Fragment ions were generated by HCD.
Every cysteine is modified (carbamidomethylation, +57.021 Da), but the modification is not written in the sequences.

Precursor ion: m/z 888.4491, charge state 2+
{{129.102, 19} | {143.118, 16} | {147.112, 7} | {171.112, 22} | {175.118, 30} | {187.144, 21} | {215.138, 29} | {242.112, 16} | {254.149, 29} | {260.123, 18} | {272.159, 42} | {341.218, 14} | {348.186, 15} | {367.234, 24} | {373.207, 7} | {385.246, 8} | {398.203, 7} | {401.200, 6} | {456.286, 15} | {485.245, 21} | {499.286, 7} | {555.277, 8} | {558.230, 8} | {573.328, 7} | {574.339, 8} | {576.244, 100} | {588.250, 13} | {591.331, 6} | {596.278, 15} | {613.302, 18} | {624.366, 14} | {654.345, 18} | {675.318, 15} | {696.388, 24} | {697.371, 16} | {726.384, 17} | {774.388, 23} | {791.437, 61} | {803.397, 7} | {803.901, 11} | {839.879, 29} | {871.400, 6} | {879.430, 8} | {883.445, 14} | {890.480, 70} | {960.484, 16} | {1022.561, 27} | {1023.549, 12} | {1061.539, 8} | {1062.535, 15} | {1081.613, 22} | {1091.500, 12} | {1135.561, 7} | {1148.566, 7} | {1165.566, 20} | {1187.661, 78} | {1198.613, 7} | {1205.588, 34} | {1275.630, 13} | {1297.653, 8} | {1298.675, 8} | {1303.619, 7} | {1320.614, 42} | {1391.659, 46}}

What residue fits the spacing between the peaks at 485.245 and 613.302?
Measured gap 128.057 versus residue mass 128.059: a match to glutamine (Q).

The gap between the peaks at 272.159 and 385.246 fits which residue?
Delta = 113.087; match: leucine or isoleucine (L/I) (residue mass 113.084).

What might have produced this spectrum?
1. AVTLADGSTAYIQHNSK	confident, 99%

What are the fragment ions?
147.112 (y1 +K), 348.186 (y3 +NS), 485.245 (y4 +H), 613.302 (y5 +Q), 726.384 (y6 +I), 960.484 (y8 +AY), 1061.539 (y9 +T), 1148.566 (y10 +S), 1205.588 (y11 +G), 1320.614 (y12 +D), 1391.659 (y13 +A), 803.397 (y15++ +TL), 171.112 (b2 +AV), 272.159 (b3 +T), 385.246 (b4 +L), 456.286 (b5 +A), 129.102 (y1-H2O), 596.278 (y5-NH3), 254.149 (b3-H2O), 367.234 (b4-H2O), 143.118 (a2), 879.430 (prec-H2O++), 242.112 (int. STA-H2O), 260.123 (int. STA), 401.200 (int. TLAD), 803.901 (y15++ isotope)

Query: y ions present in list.
y1, y3, y4, y5, y6, y8, y9, y10, y11, y12, y13 and y15.

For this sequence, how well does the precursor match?
The expected m/z is 888.4498, making the error -0.7 ppm.

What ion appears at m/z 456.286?
It is b5 at m/z 456.286: the first 5 residues (AVTLA), charge 1+.